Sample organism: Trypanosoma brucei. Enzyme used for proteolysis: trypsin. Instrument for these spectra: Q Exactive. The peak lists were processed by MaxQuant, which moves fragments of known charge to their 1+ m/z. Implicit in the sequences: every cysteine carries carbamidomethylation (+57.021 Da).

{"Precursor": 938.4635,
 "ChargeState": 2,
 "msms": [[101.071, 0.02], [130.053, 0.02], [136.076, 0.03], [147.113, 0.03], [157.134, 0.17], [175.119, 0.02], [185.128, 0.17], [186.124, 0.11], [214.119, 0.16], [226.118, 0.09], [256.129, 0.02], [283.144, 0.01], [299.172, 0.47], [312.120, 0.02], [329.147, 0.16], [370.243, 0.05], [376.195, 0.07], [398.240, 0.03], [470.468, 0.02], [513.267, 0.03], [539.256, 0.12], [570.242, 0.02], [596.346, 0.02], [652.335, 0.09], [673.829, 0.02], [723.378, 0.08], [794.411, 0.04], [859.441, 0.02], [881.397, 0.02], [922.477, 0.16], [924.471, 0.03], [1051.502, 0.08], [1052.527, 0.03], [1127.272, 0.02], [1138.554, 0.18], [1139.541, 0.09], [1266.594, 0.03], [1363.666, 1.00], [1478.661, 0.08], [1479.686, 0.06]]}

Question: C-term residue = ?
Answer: R, that is, arginine.

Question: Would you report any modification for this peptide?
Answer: Modifications to report: none.

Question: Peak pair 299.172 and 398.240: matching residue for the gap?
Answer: The spacing of 99.068 matches valine (V), whose residue mass is 99.068.

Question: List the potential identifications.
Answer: AINVDPQSEGAAALYSNR
Confidence: almost certain, 99%
Next best: none close

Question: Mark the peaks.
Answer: immonium Q = 101.071, immonium Y = 136.076, a2 = 157.134, y1 = 175.119, b2 = 185.128, int. NV-CO = 186.124, int. NV = 214.119, int. PQ = 226.118, b3 = 299.172, int. NVD = 329.147, a4 = 370.243, y3 = 376.195, b4 = 398.240, b5 = 513.267, y4 = 539.256, y5 = 652.335, y13-NH3²⁺ = 673.829, y6 = 723.378, y7 = 794.411, y9 = 922.477, y10 = 1051.502, y11 = 1138.554, y12 = 1266.594, y13 = 1363.666, y14 = 1478.661